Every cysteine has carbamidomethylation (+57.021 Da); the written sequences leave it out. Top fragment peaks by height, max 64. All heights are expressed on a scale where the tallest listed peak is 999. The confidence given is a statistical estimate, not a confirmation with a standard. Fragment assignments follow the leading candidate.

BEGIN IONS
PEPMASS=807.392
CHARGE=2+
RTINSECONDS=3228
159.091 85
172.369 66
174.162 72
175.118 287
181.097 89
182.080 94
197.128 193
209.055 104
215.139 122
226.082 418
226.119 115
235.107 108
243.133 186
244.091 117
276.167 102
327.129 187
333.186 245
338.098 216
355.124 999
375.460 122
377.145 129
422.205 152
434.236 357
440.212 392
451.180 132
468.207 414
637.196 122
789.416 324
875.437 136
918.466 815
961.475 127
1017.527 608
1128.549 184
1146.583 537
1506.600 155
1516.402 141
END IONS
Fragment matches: 175.118 is y1 | 276.167 is y2 | 333.186 is y3 | 434.236 is y4 | 789.416 is y7 | 918.466 is y8 | 1017.527 is y9 | 1146.583 is y10 | 226.082 is b2 | 355.124 is b3 | 468.207 is b4 | 1128.549 is y10-H2O | 209.055 is b2-NH3 | 338.098 is b3-NH3 | 451.180 is b4-NH3 | 327.129 is a3 | 440.212 is a4 | 197.128 is int. LT-H2O | 215.139 is int. LT | 243.133 is int. EI | 244.091 is int. NE
ID: (pyro)-QNEIEVENQLTGTR, probability 99%
PTMs: cyclisation to pyroglutamate on the N-terminus
Elemental formula: C66H108N20O27
Matched intensity: 80%
Bonds covered: 10 of 13
Species: Madurella mycetomatis
Neutral mass: 1612.769 Da

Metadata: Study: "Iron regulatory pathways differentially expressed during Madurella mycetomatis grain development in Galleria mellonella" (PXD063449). Sampled organism(s): Madurella mycetomatis. Experimental condition: strain: MM55; material: mycelia; treatment: iron limitation; time: 7 days; medium: iron-deplete yeast nitrogen base with glucose and glutamine, pH 6.5; extract: SDS lysate, FASP tryptic digest. Digestion enzyme: trypsin. Tandem mass spectra were obtained on Q Exactive by means of HCD fragmentation.